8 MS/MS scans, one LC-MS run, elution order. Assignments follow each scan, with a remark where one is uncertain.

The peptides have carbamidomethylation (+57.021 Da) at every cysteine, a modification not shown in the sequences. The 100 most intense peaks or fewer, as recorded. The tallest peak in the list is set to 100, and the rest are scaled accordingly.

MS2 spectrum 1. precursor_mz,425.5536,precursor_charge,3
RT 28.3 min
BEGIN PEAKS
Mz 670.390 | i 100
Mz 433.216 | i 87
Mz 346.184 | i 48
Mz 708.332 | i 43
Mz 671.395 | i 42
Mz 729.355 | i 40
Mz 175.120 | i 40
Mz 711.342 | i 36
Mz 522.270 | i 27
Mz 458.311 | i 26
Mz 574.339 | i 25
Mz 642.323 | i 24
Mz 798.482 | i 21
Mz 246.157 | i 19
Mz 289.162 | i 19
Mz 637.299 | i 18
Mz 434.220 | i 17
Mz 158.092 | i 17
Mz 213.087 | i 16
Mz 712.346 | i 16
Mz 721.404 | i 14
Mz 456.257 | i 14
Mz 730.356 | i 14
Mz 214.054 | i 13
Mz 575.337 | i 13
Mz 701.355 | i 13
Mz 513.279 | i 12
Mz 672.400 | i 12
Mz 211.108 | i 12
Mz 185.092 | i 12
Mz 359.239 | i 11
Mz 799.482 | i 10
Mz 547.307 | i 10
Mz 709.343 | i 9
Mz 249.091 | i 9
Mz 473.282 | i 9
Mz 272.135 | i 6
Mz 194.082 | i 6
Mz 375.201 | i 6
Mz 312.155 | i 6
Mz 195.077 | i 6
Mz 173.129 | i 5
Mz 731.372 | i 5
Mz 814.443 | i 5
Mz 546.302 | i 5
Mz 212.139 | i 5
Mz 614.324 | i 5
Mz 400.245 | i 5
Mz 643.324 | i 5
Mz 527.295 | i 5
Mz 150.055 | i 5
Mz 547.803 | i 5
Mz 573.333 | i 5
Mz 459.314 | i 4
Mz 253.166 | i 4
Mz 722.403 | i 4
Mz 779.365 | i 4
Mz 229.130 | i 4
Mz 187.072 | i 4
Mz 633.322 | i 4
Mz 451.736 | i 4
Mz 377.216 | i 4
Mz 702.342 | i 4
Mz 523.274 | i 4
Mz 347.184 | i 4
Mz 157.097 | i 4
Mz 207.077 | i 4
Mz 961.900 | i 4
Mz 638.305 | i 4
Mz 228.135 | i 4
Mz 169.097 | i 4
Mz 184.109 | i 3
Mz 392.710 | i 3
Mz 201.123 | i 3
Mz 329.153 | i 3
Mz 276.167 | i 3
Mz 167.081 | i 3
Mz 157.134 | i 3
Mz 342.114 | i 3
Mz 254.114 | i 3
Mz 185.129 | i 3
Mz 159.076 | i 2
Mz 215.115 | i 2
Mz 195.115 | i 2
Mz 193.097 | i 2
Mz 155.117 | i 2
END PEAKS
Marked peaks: 175.120 [y1 +R] | 289.162 [y3 +GG] | 346.184 [y4 +G] | 433.216 [y5 +S] | 546.302 [y6 +L] | 456.257 [b4] | 513.279 [b5 +G] | 642.323 [b6 +E] | 729.355 [b7 +S] | 158.092 [y1-NH3] | 215.115 [y2-NH3] | 272.135 [y3-NH3] | 329.153 [y4-NH3] | 253.166 [b2-NH3] | 711.342 [b7-H2O] | 614.324 [a6] | 701.355 [a7] | 159.076 [internal-GD[Methyl]-CO] | 173.129 [internal-SL-CO] | 187.072 [internal-GD[Methyl]] | 201.123 [internal-SL] | 347.184 [y4+i] | 434.220 [y5+i] | 643.324 [b6+i] | 712.346 [b7-H2O+i] | 730.356 [b7+i]
Peptide matches:
#1 LRGD[Methyl]GESLSGGGR - 0.80
#2 LR[Methyl]GDGESLSGGGR - 0.05
These differ only in where the modification sits.
Protein: Vitamin B12-dependent ribonucleotide reductase (nrdJ, D8PEK4)

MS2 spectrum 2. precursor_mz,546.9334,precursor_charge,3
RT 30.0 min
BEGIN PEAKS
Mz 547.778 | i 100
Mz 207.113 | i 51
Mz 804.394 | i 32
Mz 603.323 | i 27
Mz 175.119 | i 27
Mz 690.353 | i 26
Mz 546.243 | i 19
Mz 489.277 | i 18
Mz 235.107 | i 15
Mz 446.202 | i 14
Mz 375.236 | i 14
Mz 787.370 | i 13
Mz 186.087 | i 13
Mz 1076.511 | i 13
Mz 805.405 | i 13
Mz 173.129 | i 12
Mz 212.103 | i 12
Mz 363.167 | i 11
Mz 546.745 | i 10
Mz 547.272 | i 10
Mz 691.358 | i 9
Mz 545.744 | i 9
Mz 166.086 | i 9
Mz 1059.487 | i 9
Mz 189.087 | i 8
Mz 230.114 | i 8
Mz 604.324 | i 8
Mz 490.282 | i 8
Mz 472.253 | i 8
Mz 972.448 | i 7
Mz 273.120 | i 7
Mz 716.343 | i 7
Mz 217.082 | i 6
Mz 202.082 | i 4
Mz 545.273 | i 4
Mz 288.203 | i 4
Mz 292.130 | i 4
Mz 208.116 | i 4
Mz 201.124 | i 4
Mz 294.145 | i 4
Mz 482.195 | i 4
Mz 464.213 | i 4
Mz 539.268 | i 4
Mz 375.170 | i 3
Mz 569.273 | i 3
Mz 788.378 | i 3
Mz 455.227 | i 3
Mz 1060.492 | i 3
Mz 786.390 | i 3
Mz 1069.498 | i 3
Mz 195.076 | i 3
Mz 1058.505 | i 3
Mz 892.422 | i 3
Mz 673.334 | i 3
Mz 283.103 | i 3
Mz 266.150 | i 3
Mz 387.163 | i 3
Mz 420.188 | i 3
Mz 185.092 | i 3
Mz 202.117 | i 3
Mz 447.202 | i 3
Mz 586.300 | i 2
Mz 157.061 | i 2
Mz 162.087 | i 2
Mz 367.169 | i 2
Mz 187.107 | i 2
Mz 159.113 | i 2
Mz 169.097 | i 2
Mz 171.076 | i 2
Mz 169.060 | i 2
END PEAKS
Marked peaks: 288.203 [y2 +VR[Methyl]] | 375.236 [y3 +S] | 489.277 [y4 +N] | 603.323 [y5 +N] | 690.353 [y6 +S] | 804.394 [y7 +N] | 1076.511 [y10 +SGQ] | 235.107 [b2 +AY] | 363.167 [b3 +Q] | 464.213 [b4 +T] | 472.253 [y4-NH3] | 586.300 [y5-NH3] | 673.334 [y6-NH3] | 786.390 [y7-H2O] | 787.370 [y7-NH3] | 972.448 [y9-NH3] | 1058.505 [y10-H2O] | 1059.487 [y10-NH3] | 446.202 [b4-H2O] | 545.273 [b5-H2O] | 207.113 [a2] | 159.113 [internal-VS-CO] | 169.097 [internal-VS-H2O] | 173.129 [internal-TV-CO] | 186.087 [internal-GQ] | 187.107 [internal-VS] | 201.124 [internal-TV] | 202.082 [internal-NS] | 202.117 [internal-QT-CO] | 212.103 [internal-QT-H2O] | 230.114 [internal-QT] | 273.120 [internal-SGQ] | 292.130 [internal-YQ] | 387.163 [internal-SGQN] | 208.116 [a2+i] | 447.202 [b4-H2O+i] | 490.282 [y4+i] | 604.324 [y5+i] | 691.358 [y6+i] | 788.378 [y7-NH3+i] | 1060.492 [y10-NH3+i]
Peptide matches:
#1 AYQTVSGQNSNNSVR[Methyl] - 0.70
#2 other - 0.30

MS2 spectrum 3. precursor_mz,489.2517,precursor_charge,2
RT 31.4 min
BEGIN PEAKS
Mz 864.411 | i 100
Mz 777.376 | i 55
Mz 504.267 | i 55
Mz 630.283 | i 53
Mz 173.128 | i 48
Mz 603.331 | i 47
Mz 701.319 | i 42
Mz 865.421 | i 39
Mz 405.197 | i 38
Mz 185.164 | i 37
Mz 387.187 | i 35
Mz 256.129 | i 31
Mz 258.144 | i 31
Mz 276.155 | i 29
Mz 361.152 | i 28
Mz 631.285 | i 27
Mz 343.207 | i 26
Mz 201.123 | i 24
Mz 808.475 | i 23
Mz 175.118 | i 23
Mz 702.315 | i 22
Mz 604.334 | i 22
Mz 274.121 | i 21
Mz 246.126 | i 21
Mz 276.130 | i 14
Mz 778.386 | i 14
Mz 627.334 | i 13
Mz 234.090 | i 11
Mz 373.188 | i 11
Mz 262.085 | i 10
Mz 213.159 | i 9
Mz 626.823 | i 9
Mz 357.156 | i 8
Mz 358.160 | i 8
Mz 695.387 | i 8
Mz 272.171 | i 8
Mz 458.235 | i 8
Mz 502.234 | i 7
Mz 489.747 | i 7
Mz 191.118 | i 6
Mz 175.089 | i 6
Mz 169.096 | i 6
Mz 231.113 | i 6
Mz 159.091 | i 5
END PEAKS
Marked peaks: none
Peptide matches: no reliable match

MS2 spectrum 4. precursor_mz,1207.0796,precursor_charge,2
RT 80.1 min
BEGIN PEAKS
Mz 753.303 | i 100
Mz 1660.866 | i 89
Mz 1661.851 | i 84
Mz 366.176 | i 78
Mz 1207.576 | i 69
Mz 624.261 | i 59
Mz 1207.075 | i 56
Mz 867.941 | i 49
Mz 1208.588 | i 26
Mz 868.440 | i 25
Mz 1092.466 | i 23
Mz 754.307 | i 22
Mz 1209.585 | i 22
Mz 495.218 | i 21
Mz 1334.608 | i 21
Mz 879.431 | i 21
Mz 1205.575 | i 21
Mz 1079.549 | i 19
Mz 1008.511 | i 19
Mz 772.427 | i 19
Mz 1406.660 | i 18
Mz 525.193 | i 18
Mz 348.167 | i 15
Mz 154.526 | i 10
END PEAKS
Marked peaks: none
Peptide matches: no confident match

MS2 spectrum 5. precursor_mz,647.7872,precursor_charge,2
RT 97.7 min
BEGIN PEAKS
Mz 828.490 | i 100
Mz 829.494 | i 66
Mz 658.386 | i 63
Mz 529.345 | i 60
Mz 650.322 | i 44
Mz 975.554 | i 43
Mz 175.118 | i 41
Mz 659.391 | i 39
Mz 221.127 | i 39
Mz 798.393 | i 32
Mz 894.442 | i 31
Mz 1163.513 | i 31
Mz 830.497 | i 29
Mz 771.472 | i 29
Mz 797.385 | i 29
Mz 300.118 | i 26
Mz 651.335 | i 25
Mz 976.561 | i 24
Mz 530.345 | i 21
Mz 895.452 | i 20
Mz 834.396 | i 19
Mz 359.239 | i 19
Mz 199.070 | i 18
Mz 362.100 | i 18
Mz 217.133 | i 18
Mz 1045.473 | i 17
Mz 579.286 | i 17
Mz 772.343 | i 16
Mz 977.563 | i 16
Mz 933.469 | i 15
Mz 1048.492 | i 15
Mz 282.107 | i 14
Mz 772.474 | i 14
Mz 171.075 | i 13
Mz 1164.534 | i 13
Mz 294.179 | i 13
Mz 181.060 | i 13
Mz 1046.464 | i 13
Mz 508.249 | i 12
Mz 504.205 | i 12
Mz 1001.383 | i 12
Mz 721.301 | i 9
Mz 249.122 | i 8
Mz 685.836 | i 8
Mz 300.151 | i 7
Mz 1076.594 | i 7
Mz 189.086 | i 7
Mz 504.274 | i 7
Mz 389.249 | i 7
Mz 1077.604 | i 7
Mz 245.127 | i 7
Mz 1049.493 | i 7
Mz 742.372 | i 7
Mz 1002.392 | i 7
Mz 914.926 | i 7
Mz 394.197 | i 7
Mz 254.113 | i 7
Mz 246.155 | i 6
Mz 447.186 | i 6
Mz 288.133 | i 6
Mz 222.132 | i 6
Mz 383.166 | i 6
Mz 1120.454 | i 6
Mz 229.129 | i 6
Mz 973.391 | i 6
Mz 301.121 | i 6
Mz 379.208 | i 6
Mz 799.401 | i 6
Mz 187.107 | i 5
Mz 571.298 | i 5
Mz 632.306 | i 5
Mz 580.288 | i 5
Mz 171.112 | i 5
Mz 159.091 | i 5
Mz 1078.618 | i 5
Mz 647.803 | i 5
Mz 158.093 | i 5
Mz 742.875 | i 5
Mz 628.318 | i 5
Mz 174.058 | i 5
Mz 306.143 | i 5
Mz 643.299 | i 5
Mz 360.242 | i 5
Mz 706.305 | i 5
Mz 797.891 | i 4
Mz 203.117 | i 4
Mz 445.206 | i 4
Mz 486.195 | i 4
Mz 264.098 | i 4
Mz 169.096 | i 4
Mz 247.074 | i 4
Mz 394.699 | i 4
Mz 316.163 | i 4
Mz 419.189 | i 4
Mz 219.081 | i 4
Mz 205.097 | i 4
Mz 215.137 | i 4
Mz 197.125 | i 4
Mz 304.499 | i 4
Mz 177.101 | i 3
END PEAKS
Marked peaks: 294.179 [y2 +FK] | 445.206 [y3 +E[Cation:Na]] | 834.396 [y6 +IFE] | 933.469 [y7 +V] | 1048.492 [y8 +D] | 1163.513 [y9 +D] | 247.074 [b2 +MD] | 362.100 [b3 +D] | 1001.383 [b8] | 219.081 [a2] | 973.391 [a8] | 1002.392 [b8+i] | 1049.493 [y8+i]
Peptide matches:
#1 MDDVIFEEFK with a sodium ion in place of a proton (+21.982 Da) (unlocalised) - 0.40
#2 other - 0.60

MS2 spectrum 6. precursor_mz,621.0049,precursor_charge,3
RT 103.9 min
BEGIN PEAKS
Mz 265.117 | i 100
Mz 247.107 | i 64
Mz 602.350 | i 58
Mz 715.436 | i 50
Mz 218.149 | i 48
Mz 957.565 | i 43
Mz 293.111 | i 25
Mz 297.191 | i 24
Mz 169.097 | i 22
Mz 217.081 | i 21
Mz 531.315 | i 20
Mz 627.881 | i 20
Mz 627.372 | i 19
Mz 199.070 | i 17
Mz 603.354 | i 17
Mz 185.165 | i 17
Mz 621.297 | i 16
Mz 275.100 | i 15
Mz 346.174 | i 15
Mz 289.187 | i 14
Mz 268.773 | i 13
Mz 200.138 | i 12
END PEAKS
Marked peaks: 218.149 [y2 +AK] | 289.187 [y3 +A] | 531.315 [y5 +EL] | 602.350 [y6 +A] | 715.436 [y7 +L] | 957.565 [y9 +Q[Deamidated]L] | 627.372 [y12(2+) +PAK] | 293.111 [b2 +EY] | 200.138 [y2-H2O] | 275.100 [b2-H2O] | 265.117 [a2] | 169.097 [internal-PA] | 199.070 [internal-SE-H2O] | 217.081 [internal-SE] | 297.191 [internal-PAK] | 603.354 [y6+i]
Peptide matches:
#1 EYVSEPAKQ[Deamidated]LLAELAAK - 0.90
Monoisotopic mass: 1859.9880 Da
Backbone bonds with an ion: 8 of 16

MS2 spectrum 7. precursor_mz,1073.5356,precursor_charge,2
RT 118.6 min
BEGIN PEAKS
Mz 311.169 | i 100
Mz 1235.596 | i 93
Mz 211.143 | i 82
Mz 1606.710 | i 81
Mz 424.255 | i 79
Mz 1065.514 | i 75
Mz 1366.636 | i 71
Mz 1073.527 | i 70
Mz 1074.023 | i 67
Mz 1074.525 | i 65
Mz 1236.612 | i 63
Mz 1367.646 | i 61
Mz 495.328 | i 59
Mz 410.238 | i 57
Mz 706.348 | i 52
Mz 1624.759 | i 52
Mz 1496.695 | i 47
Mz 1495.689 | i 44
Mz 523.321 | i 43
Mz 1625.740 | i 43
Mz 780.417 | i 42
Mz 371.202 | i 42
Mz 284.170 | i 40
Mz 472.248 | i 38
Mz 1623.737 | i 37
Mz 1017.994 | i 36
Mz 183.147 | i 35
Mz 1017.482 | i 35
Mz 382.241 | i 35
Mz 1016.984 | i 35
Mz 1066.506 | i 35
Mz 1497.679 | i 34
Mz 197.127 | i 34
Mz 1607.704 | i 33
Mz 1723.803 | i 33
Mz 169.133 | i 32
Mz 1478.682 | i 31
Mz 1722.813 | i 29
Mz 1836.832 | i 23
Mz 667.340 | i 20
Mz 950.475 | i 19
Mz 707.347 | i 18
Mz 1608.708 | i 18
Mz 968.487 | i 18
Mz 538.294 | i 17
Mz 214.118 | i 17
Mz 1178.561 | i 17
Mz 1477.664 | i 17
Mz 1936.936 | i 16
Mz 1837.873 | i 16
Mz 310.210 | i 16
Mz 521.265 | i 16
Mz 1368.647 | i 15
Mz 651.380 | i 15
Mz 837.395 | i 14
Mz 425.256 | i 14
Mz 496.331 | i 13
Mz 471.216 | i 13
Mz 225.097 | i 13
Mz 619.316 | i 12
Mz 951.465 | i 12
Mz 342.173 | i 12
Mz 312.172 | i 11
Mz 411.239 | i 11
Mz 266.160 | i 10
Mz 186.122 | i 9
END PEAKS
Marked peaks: none
Peptide matches: unassigned

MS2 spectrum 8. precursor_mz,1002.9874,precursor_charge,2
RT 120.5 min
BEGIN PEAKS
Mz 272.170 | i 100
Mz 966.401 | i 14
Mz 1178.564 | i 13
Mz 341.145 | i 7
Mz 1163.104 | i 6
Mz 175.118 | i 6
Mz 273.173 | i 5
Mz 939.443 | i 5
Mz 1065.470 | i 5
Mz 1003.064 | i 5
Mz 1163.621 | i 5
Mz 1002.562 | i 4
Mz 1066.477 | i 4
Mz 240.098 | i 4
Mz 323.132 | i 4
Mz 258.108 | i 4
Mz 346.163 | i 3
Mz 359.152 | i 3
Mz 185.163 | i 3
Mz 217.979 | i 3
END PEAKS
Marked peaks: 175.118 [y1 +R] | 272.170 [y2 +P] | 966.401 [y8] | 1065.470 [y9 +V] | 1178.564 [y10 +L] | 258.108 [b2 +EQ] | 359.152 [b3 +T] | 240.098 [b2-H2O] | 341.145 [b3-H2O] | 273.173 [y2+i] | 1066.477 [y9+i]
Peptide matches:
#1 EQTLNQLLVEMDGFDPR - 0.90
Monoisotopic mass: 2003.9622 Da
Backbone bonds with an ion: 7 of 16
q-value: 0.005
Protein: ATP-dependent zinc metalloprotease FtsH (ftsH, A0A0K2GHB2)

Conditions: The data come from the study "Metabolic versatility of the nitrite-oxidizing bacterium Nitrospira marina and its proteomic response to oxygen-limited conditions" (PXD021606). Organism(s): Nitrospira marina Nb-295. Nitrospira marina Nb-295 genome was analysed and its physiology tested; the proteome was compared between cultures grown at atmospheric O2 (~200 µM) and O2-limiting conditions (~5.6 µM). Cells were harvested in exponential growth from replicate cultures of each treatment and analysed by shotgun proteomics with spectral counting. Sample conditions: strain: Nb-295; material: cells. Digestion enzyme: trypsin. MS used: Q Exactive.